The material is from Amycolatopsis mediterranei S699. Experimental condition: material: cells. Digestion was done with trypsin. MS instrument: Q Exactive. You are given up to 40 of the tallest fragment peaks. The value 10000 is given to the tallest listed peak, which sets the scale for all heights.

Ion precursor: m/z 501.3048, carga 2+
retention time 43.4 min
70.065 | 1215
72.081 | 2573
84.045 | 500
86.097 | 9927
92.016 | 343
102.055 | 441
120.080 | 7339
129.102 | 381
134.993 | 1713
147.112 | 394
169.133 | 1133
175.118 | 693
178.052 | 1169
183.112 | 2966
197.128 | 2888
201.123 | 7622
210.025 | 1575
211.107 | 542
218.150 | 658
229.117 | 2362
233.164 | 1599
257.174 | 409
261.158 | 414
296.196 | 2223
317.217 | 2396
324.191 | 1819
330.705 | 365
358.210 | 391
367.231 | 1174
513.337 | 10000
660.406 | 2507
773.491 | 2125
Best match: EVLFPVVAK (confidence 99%)
Molecular formula: C49H80N10O12 | Calculated mass: 1000.5957 Da | Intensity explained: 88% | Precursor neutral mass: 1000.595 Da
Peak annotations: y5 (513.34) | imm. L/I (86.10) | a2 (201.12) | imm. F (120.08) | int PV (197.13) | imm. V (72.08) | y6 (660.41) | y3 (317.22) | b2 (229.12) | int PVV (296.20) | y7 (773.49) | b3-H2O (324.19) | int LF-CO (233.16) | imm. P (70.07) | int PVVA (367.23) | int PV-CO (169.13) | y2 (218.15) | b2-H2O (211.11) | imm. E-H2O (84.05) | a1 (102.06) | int LF (261.16) | y5^2 (257.17) | y1 (147.11) | int LFP (358.21) | y1-H2O (129.10) | y6^2 (330.71)